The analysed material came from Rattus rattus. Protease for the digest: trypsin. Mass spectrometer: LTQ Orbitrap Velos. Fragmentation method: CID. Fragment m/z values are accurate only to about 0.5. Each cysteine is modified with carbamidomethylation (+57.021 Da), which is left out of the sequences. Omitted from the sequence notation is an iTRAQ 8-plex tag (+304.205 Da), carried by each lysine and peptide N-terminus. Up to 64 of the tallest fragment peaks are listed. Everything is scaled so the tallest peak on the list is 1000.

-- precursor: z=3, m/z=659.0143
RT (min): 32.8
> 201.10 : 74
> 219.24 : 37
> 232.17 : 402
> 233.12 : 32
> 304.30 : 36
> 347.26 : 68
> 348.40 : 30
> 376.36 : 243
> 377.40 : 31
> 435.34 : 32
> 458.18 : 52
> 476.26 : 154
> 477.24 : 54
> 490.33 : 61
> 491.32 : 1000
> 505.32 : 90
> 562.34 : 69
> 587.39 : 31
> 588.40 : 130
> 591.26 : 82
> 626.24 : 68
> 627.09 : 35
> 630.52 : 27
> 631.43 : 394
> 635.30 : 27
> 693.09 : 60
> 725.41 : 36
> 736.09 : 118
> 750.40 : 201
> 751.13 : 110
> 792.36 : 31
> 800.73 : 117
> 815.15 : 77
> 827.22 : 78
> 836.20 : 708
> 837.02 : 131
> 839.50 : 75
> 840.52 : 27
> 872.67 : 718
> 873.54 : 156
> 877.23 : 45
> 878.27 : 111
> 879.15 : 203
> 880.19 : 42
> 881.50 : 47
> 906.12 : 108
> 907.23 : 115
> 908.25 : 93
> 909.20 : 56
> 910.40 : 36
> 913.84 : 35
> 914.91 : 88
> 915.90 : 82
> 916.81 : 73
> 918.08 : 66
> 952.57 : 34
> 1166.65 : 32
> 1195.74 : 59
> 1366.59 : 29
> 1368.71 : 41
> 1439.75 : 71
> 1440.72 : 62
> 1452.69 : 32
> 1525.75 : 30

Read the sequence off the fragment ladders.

For precursor m/z 659.0143 and charge 3+: neutral mass 1974.021 Da.

Stepping through the y ions from the C-terminus, beginning from water plus a proton (19.018):
y2 232.17: +213.15 = maybe G + R, or N + V; order not shown
y3 347.26: +115.09 = D
y4 476.26: +129.00 = E
y5 591.26: +115.00 = D
The last y ion falls 1383.77 short of MH+, which corresponds to an unread stretch

The b series goes from the N-terminus, and its starting value is a proton (1.007):
b1 376.36: +375.35 = A with the terminal +304.21
b2 505.32: +128.96 = E
b3 562.34: +57.02 = G
b4 725.41: +163.07 = Y
b5 839.50: +114.09 = N
b6 952.57: +113.07 = L/I

Across the two ladders, b 952.57 to the complement of y 591.26: 432.21 = K(+304.21)

So far the sequence reads AEGYNLKDED{213.15}, with masses in place of the unread parts. Leu and Ile weigh the same, so both are written L.

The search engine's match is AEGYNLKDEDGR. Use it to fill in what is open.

213.15: GR, 213.123 by calculation
Whole peptide: calculated 1974.027 Da, measured 1974.021.

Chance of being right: 99%
Explained peaks: y2 232.17, y3 347.26, y4 476.26, y5 591.26, y10^2 736.09, y10^3 491.32, y11^2 800.73, b1 376.36, b2 505.32, b3 562.34, b4 725.41, b5 839.50, b6 952.57, b7^2 693.09, b8^2 750.40, b9^2 815.15, b10^2 872.67, y4-H2O 458.18, b1 iso1 377.40, b5 iso1 840.52